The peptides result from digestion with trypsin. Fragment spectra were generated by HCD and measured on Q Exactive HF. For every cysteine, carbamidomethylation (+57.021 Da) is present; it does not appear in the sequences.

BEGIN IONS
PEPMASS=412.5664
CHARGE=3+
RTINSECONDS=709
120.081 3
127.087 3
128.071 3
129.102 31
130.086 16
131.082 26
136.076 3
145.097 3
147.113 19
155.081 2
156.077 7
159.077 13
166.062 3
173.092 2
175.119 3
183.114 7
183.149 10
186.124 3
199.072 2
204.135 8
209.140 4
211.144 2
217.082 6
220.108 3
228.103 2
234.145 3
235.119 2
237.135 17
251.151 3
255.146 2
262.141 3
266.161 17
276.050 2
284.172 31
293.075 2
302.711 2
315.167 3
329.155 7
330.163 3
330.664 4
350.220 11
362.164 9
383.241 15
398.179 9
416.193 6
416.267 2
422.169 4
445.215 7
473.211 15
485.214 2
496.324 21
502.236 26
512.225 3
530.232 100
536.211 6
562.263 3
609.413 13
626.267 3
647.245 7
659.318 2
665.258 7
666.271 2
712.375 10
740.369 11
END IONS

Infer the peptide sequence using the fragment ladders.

From precursor m/z 412.5664 and charge 3+, the neutral mass comes to 1234.677 Da.

y ions read from the C-terminal end; the starting point is water plus a proton (19.018):
y1 147.113: +128.095 = K
y2 284.172: +137.059 = H
y3 383.241: +99.069 = V
y4 496.324: +113.083 = L/I
y5 609.413: +113.089 = L/I
Last y ion to whole peptide (MH+): 626.27 = a gap (residues unknown)

For the b series, read from the N-terminus and start from a proton (1.007):
b 329.155: +328.148 = a gap (residues unknown)
b 416.193: +87.038 = S
b 473.211: +57.018 = G
b 530.232: +57.021 = G
b 740.369: +210.137 = a mass that would fit L/I + P

Across the two ladders, b 530.232 to the complement of y 609.413: 97.05 = P

The steps fix [328.148]SGGPLLVHK, where a mass stands for residues that they leave open. L is written for L/I.

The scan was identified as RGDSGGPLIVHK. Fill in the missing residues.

328.148 = RGD (calculated 328.150)
Whole peptide: calculated 1234.678 Da, measured 1234.677.

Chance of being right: 99%
Annotated peaks:
m/z 530.232: b6
m/z 284.172: y2
m/z 129.102: y1-H2O
m/z 502.236: a6
m/z 496.324: y4
m/z 147.113: y1
m/z 266.161: y2-H2O
m/z 237.135: int VH
m/z 130.086: y1-NH3
m/z 473.211: b5
m/z 383.241: y3
m/z 609.413: y5
m/z 350.220: int IVH
m/z 740.369: b8
m/z 183.149: int PL-CO
m/z 712.375: a8
m/z 398.179: b4-H2O
m/z 329.155: b3
m/z 156.077: b3-H2O++
m/z 445.215: a5
m/z 416.193: b4
m/z 209.140: int VH-CO
m/z 127.087: int GP-CO
m/z 512.225: b6-H2O
m/z 155.081: int GP
m/z 211.144: int PL
m/z 228.103: b5-H2O++